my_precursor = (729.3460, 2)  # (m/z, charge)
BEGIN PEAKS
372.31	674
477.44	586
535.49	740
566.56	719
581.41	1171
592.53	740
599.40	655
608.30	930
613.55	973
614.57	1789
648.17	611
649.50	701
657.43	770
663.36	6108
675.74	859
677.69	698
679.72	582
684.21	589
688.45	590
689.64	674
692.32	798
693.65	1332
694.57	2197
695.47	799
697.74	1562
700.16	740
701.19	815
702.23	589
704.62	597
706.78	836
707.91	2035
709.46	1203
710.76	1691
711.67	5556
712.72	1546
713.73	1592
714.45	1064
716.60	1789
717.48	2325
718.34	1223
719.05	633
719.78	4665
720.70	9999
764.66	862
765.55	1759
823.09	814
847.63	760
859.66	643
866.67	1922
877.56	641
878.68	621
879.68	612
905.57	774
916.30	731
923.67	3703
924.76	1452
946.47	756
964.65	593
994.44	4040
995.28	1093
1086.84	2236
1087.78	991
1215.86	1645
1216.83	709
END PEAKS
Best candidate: LEEYGTAIM[+15.9949]DATK (confidence 99%)
Modified residues: oxidation on M9
Formula: C62H100N14O24S
Explained intensity: 37%
Backbone bonds with an ion: 7 of 12
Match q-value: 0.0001
Source protein: Serine/threonine-protein phosphatase 5 (PP5-1, D8STJ8)
Position in protein: 57-69
Labelled peaks: b3 372.31, b4 535.49, y5 581.41, b5 592.53, b6 693.65, y6 694.57, y6 isotope 695.47, precursor-H2O++ 720.70, b7 764.66, y7 765.55, b8-H2O 859.66, y8 866.67, b8 877.56, y9-H2O 905.57, y9 923.67, y9 isotope 924.76, y10 1086.84, y10 isotope 1087.78, y11 1215.86, y11 isotope 1216.83

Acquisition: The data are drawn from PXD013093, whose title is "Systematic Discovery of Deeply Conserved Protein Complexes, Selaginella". Sample from Selaginella moellendorffii. Proteolysis: trypsin. Mass spectrometer used: Orbitrap Fusion Lumos. Fragment masses are of low resolution, good to about 0.5 m/z.